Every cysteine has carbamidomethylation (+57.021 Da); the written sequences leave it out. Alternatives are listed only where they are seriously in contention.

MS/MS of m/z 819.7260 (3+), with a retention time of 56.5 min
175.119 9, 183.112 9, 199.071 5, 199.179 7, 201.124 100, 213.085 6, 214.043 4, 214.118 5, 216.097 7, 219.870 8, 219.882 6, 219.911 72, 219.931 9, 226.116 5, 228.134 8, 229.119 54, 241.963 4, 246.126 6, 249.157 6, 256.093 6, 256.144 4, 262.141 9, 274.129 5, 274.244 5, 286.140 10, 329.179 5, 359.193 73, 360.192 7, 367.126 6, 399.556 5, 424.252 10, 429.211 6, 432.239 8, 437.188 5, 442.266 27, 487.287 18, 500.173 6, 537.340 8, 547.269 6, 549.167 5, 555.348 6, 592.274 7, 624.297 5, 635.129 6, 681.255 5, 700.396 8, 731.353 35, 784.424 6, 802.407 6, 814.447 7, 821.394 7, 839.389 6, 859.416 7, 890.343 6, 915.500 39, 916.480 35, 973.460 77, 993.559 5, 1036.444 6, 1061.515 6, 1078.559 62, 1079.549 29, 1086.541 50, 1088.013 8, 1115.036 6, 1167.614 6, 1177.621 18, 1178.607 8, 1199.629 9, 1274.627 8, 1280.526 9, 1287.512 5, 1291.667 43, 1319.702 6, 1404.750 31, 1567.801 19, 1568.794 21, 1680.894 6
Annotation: a2 201.124 | int(PD) 213.085 | int(NV) 214.118 | int(TN) 216.097 | int(LN) 228.134 | b2 229.119 | y2 262.141 | b3 286.140 | y3 359.193 | int(TNNV) 429.211 | int(CLY) 437.188 | y4 487.287 | y6 700.396 | y13 2+ 784.424 | y7 814.447 | b8 890.343 | y8 915.500 | y9-NH3 1061.515 | y9 1078.559 | y19 2+ 1115.036 | y10 1177.621 | y11-NH3 1274.627 | b11 1280.526 | y11 1291.667 | y12 1404.750 | y13 1567.801 | y13 isotope 1568.794 | y14 1680.894
Best candidate: VEGSEDCLYLNVYTNNVKPDK
Estimated confidence: very strong, 99%
Mods: only the fixed ones; Elemental formula: C106H165N27O38S; Monoisotopic mass: 2456.1530 Da; Error: +1.3 ppm; Protein match: Carboxylic ester hydrolase (alpha-Est7, Q9VIB5); Protein positions: 105-125; Taxon: Drosophila melanogaster; Neutral mass: 2456.156 Da; Residues the ladder does not order: V1-E2, S4-C7, N16-V17, D20-K21

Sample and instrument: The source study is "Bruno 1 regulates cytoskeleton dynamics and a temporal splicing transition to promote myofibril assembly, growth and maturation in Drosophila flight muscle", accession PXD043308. The sample is from Drosophila melanogaster. Dissected flight muscle (30 flies per sample) processed with iST kit (trypsin); peptides separated on 25 cm C18 nanoLC column, 100 min gradient; Q Exactive HF, data-dependent top-10 acquisition, label-free. Experimental condition: material: flight muscle. Cleavage enzyme: trypsin. Fragmentation: HCD; instrument: Q Exactive HF.